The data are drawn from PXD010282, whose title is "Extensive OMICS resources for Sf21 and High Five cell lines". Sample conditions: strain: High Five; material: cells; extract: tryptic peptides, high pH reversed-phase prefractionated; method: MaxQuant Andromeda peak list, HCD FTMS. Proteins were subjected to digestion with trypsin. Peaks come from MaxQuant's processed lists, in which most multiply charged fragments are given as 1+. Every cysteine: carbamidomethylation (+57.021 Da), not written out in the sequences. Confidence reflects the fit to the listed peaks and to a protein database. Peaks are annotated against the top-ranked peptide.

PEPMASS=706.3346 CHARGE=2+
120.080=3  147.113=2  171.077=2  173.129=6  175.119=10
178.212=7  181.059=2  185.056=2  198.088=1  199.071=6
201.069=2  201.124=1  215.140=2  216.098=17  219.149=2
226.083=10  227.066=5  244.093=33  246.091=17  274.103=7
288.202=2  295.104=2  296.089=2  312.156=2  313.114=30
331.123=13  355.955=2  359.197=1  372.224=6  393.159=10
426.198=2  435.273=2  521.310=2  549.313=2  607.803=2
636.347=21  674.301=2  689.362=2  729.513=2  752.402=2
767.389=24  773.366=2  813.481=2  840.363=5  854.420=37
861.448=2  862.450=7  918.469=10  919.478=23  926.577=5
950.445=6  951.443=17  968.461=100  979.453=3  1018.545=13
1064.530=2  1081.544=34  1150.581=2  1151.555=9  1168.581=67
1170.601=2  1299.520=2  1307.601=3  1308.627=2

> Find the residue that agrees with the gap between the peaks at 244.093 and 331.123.
The separation is 87.030, consistent with serine (S) at residue mass 87.032.

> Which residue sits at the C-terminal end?
Arginine, written R.

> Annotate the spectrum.
y1 +R 175.119
y2 +L 288.202
y3 +F 435.273
y4 +N 549.313
y5 +S 636.347
y6 +M 767.389
y7 +S 854.420
y8 +N 968.461
y9 +I 1081.544
y10 +S 1168.581
b2 +NE 244.093
b3 +S 331.123
y8-H2O 950.445
y8-NH3 951.443
y9-NH3 1064.530
y10-H2O 1150.581
y10-NH3 1151.555
b2-H2O 226.083
b2-NH3 227.066
b3-H2O 313.114
b4-H2O 426.198
a2 216.098
SI-CO internal 173.129
SI internal 201.124
F immonium 120.080

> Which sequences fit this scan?
#1 NESINSMSNFLR: 99%